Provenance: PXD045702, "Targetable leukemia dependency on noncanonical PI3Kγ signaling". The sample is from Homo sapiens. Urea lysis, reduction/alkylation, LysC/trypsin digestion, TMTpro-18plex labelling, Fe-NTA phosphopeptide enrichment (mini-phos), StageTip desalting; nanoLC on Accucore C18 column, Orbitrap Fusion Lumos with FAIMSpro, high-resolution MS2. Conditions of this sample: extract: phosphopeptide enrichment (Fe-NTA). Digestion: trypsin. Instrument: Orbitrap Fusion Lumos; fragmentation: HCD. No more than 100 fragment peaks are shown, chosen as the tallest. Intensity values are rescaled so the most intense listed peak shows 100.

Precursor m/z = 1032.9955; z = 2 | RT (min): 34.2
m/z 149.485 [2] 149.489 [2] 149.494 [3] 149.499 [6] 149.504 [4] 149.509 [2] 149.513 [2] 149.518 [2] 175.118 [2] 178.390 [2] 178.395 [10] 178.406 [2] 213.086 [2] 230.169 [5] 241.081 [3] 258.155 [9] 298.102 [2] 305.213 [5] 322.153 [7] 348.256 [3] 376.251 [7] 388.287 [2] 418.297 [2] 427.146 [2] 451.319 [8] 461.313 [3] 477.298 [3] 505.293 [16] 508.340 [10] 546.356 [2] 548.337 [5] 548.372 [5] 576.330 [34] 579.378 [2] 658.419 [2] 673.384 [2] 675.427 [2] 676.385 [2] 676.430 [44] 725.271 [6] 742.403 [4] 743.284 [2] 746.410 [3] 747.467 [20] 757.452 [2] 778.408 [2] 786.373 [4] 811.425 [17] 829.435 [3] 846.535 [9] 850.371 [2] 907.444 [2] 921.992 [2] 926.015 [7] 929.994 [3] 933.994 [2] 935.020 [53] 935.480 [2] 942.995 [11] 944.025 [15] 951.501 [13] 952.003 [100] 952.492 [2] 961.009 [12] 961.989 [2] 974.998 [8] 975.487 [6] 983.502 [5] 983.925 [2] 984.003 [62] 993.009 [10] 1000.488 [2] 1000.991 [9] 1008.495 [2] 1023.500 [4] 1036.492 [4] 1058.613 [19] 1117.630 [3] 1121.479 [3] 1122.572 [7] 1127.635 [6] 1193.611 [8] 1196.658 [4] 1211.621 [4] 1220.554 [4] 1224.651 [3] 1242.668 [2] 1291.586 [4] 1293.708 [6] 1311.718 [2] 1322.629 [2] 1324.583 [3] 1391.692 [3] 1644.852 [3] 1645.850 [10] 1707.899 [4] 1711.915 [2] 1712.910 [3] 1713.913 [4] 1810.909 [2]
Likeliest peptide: (tmtpro)-AEAPS(ph)S(ph)PDVAPAGK(tmtpro) [99%]
Precursor mass error: -3.0 ppm
Bonds covered: 11 of 13
Protein: PHD and RING finger domain-containing protein 1 (PHRF1, Q9P1Y6)
Species: Homo sapiens
Observed mass: 2063.976 Da
Order taken from the database: P7-D8
Peak annotations: 984.00 prec-H3PO4++ | 676.43 y(4) | 576.33 b(3) | 747.47 y(5) | 1058.61 y(8) | 505.29 b(2) | 508.34 y(2) | 846.54 y(6) | 451.32 y(1) | 376.25 b(1) | 1127.64 y(9)-H3PO4 | 305.21 intact tag | 548.34 a(3) | 742.40 b(5)-H3PO4 | 1220.55 b(9)-H3PO4 | 1291.59 b(10)-H3PO4 | 348.26 a(1) | 1121.48 b(8)-H3PO4 | 1391.69 y(11)-H3PO4 | 477.30 a(2) | 579.38 y(3) | 658.42 y(4)-H2O | 673.38 b(4)